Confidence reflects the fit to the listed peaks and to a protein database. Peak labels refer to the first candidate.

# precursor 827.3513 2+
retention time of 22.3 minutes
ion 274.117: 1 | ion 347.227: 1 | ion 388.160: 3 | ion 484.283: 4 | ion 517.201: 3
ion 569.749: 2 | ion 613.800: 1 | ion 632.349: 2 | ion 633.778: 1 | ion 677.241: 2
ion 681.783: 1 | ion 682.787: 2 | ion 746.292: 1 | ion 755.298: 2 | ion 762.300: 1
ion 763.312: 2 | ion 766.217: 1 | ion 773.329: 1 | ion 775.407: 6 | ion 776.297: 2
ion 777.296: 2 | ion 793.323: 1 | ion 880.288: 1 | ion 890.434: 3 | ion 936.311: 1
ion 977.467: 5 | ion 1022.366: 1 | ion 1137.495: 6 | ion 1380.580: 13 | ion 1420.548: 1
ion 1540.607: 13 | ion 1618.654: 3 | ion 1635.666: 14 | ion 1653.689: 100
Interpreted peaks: 274.12 [b2], 347.23 [y3], 388.16 [b3], 484.28 [y4], 517.20 [b4], 633.78 [y11^2+], 677.24 [b5], 681.78 [y12-H2O^2+], 762.30 [y13-NH3^2+], 775.41 [y7], 890.43 [y8], 936.31 [b8], 977.47 [y9], 1137.50 [y10], 1380.58 [y12], 1420.55 [b12], 1540.61 [y13], 1653.69 [p]
Matches:
1. LC[Carbamidomethyl]NEC[Carbamidomethyl]SDGSFHLSK - confident
Mods: carbamidomethylation on C2 and carbamidomethylation on C5
Formula: C67H104N20O25S2
Monoisotopic mass: 1652.6923 Da
Mass error: -2.6 ppm
Bonds covered: 11 of 13
From protein: Basement membrane-specific heparan sulfate proteoglycan core protein (Hspg2, Q05793)
Position in protein: 902-915
Order not fixed by the main ion series: S9-F10, S13-K14

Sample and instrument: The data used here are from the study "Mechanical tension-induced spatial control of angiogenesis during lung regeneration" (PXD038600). Sample organism: Mus musculus. Sample conditions: strain: C57BL/6; material: lung; extract: extracellular matrix. Digested with trypsin. Mass spectrometer: Q Exactive HF.